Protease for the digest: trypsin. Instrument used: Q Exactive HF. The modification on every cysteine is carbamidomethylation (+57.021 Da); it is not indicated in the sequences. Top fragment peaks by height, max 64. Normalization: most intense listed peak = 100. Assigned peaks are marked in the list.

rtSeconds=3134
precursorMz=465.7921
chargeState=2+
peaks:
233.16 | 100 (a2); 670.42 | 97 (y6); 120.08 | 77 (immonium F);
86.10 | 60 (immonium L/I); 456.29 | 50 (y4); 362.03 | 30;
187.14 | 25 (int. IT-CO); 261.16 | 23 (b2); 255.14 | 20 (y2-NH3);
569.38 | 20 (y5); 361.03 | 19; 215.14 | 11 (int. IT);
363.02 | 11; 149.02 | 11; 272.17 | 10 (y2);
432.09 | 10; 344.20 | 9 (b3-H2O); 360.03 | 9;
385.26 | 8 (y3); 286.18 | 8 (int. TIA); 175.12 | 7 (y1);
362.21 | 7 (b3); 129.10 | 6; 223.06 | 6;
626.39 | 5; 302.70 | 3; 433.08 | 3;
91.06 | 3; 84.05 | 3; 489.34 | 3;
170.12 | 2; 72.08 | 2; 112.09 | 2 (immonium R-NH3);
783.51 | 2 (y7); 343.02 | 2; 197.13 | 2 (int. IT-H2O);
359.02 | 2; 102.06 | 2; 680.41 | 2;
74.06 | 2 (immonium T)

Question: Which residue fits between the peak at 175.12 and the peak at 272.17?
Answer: The two peaks differ by 97.05; this matches proline (P), residue mass 97.05.

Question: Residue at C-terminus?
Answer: R, arginine.

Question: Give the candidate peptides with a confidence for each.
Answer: FITIALPR [almost certain, 99%]